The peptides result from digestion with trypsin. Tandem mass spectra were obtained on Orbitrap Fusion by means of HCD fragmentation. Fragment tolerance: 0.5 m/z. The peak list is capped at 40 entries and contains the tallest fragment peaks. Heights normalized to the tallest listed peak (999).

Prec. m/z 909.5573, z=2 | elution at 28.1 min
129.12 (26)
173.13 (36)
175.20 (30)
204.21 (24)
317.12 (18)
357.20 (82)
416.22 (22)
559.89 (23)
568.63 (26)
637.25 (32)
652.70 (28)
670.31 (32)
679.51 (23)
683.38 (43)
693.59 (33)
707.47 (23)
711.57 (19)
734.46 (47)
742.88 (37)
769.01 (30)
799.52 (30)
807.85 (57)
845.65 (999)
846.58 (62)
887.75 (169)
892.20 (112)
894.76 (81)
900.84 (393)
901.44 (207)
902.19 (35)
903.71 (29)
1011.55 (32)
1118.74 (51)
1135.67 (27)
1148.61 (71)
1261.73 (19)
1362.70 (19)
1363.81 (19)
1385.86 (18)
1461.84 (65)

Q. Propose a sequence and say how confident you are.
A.
1) SIRVTIHTARPGIVIGK - high, 99%

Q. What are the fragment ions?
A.
900.84,parent-18^2
901.44,parent-17^2
357.20,b3
1148.61,y11
1461.84,y14
683.38,y7
173.13,a2
1011.55,y10
670.31,b6
1135.67,b10
129.12,y1-18
204.21,y2
416.22,y4
317.12,y3

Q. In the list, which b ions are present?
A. b3, b6 and b10.

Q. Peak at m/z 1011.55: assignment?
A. That's y10 at m/z 1011.55, in other words the last 10 residues (TARPGIVIGK), charge 1+.

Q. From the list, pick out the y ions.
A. y2, y3, y4, y7, y10, y11 and y14.

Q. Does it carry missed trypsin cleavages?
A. The count is 1, after R3.